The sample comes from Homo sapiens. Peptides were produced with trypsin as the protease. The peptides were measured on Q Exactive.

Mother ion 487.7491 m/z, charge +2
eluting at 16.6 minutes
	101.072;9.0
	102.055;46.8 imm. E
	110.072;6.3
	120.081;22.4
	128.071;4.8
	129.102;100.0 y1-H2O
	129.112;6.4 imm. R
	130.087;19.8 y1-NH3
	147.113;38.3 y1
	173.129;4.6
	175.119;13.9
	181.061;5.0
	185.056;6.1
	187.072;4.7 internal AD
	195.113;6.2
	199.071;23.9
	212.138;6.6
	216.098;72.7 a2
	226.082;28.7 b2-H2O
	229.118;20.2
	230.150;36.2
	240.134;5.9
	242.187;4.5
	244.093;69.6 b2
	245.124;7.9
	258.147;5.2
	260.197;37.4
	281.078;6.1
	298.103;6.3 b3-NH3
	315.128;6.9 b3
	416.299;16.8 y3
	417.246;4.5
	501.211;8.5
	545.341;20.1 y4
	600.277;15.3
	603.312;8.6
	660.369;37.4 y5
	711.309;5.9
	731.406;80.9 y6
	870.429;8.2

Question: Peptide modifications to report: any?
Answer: No.

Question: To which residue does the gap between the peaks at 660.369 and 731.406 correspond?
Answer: Gap 71.037: alanine (A), residue mass 71.037.

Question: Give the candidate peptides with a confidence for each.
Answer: NEADELRK
Match probability: 0.99